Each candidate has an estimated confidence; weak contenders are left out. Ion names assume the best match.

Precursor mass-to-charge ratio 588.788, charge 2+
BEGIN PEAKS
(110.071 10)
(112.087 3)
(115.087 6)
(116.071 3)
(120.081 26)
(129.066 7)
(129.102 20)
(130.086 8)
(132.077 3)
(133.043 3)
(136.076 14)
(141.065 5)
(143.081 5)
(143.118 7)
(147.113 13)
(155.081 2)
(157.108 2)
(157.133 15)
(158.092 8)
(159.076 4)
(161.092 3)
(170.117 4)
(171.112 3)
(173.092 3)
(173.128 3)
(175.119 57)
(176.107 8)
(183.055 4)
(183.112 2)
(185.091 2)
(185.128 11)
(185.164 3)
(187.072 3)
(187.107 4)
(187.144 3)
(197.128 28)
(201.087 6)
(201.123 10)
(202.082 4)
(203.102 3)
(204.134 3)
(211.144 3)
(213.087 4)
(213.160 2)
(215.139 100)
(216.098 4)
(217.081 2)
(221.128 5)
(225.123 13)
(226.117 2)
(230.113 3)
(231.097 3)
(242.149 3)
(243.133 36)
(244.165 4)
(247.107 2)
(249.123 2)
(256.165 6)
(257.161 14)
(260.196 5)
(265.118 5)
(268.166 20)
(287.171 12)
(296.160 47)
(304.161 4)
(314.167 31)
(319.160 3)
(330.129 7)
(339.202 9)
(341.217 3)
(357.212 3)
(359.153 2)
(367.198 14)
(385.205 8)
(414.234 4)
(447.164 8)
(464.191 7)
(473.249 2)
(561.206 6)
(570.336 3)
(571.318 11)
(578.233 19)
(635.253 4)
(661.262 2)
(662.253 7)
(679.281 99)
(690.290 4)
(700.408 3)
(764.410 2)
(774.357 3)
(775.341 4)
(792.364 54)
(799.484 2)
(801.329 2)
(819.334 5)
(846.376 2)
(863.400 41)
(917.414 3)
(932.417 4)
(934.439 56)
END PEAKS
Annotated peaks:
112.087 Imm-R-NH3
115.087 internal-AA-CO
133.043 Imm-C(cam)
143.081 internal-AA
157.108 y1-H2O+
157.133 internal-LA-CO
158.092 y1-NH3+
175.119 y1+
185.128 internal-LA
215.139 a2+
216.098 internal-TN
225.123 b2-H2O+
243.133 b2+
256.165 internal-LAA
296.160 b3-H2O+
304.161 y2+
314.167 b3+
357.212 a4+
367.198 b4-H2O+
385.205 b4+
447.164 y3-NH3+
464.191 y3+
561.206 y4-NH3+
578.233 y4+
662.253 y5-NH3+
679.281 y5+
774.357 y6-H2O+
775.341 y6-NH3+
792.364 y6+
846.376 y7-NH3+
863.400 y7+
917.414 y8-NH3+
934.439 y8+
Hits:
1. ELAAITNC[Carbamidomethyl]ER	0.99
Modified residues: carbamidomethylation on C8 | Formula: C47H81N15O18S | Calculated monoisotopic mass: 1175.5605 Da | Matched intensity: 64% | Cleavages seen: 8 of 9 | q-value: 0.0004 | Residues whose order the peaks leave open: E1-L2

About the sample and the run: Organisms in this study: Spodoptera frugiperda and Trichoplusia ni. Experimental condition: strain: Sf21; material: cells; extract: tryptic peptides, high pH reversed-phase prefractionated; method: MaxQuant Andromeda peak list, HCD FTMS. Digestion of the proteins employed trypsin. Fragment m/z values are singly charged equivalents where a charge could be assigned, and as recorded otherwise.